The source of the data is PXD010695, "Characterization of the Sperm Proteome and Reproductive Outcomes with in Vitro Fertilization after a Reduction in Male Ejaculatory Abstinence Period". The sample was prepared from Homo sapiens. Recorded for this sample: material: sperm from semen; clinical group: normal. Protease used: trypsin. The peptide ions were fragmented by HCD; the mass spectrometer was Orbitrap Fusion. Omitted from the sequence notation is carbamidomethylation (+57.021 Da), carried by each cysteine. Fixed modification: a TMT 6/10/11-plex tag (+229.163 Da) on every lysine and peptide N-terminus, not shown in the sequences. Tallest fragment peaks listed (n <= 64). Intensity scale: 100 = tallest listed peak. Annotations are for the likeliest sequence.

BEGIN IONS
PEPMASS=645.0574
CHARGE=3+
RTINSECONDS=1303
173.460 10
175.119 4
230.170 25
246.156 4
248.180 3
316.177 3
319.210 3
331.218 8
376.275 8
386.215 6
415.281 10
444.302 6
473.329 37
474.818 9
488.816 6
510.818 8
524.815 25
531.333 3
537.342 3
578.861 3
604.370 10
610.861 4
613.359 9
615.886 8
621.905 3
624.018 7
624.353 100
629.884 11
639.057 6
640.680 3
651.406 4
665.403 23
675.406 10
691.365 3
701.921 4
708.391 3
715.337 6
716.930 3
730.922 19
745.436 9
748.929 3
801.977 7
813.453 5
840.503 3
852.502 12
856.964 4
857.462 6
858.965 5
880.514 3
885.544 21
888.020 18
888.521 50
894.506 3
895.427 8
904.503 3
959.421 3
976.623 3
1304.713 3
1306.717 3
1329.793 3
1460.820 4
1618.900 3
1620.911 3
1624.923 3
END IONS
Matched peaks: 230.170 is tag ion, 331.218 is b1, 376.275 is y1, 444.302 is b2, 473.329 is y2, 524.815 is b5^2+, 531.333 is b3, 604.370 is y3, 621.905 is y7^2+, 629.884 is b7^2+, 639.057 is precursor-H2O^3+, 665.403 is b8^2+, 675.406 is y4, 691.365 is b4, 701.921 is y8^2+, 730.922 is b9^2+, 745.436 is y9^2+, 801.977 is y10^2+, 885.544 is y6, 1329.793 is b8
Candidate sequences:
- TISCKPLAMPK, 0.99
Mods: only the fixed ones | Precursor error: -0.3 ppm | Cleavages seen: 9 of 10 | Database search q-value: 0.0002 | Neutral mass: 1932.150 Da | Order not shown by the fragments: P6-L7